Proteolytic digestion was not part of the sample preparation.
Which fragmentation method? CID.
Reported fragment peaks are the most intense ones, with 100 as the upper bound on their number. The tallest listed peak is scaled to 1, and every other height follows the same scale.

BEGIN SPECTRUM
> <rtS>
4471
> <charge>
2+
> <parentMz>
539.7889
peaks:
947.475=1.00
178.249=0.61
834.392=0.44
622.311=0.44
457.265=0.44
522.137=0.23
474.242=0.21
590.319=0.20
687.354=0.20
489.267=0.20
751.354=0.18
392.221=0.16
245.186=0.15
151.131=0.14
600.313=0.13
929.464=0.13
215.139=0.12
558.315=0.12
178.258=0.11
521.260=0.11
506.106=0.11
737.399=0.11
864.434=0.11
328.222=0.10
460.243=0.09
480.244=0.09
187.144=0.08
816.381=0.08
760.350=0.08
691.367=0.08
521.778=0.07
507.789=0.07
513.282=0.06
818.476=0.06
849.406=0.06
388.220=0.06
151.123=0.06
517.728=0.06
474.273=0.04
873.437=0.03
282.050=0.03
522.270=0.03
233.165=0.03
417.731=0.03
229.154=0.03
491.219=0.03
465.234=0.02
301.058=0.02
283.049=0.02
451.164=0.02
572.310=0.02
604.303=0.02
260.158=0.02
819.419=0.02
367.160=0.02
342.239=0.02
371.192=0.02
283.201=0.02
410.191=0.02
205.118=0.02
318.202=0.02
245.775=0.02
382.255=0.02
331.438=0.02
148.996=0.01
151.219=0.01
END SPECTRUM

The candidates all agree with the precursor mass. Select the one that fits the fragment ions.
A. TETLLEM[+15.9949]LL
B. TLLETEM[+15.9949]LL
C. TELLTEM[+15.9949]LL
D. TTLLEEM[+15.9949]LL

B, sequence TLLETEM[+15.9949]LL.

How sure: secure
Assignments: b8 = 947.475, b7 = 834.392, y5 = 622.311, b4 = 457.265, b6 = 687.354, y6 = 751.354, y3 = 392.221, y2 = 245.186, b8-18 = 929.464, b2 = 215.139, b5 = 558.315, y4 = 521.260, y7 = 864.434, b3 = 328.222, a2 = 187.144, b7-18 = 816.381, p-64^2 = 507.789, TEM[+15.9949]L internal = 491.219, y5-18 = 604.303